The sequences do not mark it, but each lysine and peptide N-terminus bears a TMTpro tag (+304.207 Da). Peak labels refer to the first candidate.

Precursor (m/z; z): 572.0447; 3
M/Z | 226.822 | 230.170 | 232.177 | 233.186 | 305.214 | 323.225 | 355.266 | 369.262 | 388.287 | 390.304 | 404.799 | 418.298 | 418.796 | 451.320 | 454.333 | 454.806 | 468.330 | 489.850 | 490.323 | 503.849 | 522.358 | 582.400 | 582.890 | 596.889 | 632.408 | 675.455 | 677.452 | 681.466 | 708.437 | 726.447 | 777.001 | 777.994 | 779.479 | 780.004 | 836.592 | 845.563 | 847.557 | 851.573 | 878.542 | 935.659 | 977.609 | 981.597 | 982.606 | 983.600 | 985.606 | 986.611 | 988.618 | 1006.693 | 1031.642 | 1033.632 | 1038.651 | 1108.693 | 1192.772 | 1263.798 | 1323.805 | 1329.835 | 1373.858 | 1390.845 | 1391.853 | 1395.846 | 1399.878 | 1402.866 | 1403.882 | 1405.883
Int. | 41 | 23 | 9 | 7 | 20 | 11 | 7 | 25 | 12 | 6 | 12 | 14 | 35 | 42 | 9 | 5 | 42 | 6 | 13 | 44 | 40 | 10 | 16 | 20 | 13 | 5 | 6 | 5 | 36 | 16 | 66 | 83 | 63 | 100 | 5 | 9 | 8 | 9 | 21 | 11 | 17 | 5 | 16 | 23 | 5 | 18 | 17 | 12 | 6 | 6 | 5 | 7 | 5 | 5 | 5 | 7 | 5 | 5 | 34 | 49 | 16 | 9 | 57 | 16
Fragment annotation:
y1 +K	451.320
y2 +A	522.358
y3 +W	708.437
y4 +A	779.479
y5 +V	878.542
y6 +V	977.609
b1^2+ +K	369.262
b2 +V	836.592
b2^2+	418.796
b3 +V	935.659
b3^2+	468.330
b4 +A	1006.693
b4^2+	503.849
b5 +W	1192.772
b5^2+	596.889
b6 +A	1263.798
b6^2+	632.408
intact tag	305.214
Assignment: KVVAWAK
How sure: almost certain
PTMs: only the fixed ones | Calculated monoisotopic mass: 1713.1123 Da | Precursor error: -0.0 ppm | Matched intensity: 36% | Cleavages seen: 6 of 6 | Precursor neutral mass: 1713.112 Da

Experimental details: The sample was digested using trypsin. Acquisition instrument: Orbitrap Fusion Lumos.